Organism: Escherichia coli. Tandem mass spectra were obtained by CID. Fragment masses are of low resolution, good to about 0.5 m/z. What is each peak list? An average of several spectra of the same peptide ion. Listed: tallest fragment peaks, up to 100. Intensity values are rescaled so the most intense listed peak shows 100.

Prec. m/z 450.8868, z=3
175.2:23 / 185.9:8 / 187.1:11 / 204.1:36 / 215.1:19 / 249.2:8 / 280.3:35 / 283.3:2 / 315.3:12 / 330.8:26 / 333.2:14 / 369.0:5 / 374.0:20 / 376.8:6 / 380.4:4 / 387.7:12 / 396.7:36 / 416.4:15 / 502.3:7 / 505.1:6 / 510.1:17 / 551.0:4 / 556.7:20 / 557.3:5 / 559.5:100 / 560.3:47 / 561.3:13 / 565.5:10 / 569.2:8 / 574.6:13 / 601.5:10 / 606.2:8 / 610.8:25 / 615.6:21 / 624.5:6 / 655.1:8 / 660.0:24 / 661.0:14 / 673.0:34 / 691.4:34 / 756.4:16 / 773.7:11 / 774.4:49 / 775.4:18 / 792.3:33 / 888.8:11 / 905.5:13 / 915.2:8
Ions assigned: 204.1 = y2, 333.2 = y3, 559.5 = y5, 280.3 = y5(2+), 330.8 = y6(2+), 569.2 = y10(2+), 215.1 = b2, 691.4 = b6, 792.3 = b7, 905.5 = b8, 510.1 = b9(2+), 574.6 = b10(2+), 502.3 = y9-H2O(2+), 565.5 = b10-H2O(2+), 187.1 = a2 or y2-NH3, 396.7 = b7(2+) or y7(2+)
Leading candidate: LTDDDMTIIEGK
ID confidence: confident
Other possibilities: none
PTMs: none
Formula: C56H95N13O23S
Calculated monoisotopic mass: 1349.6384 Da
Backbone bonds with an ion: 6 of 11
Protein's organism: Escherichia coli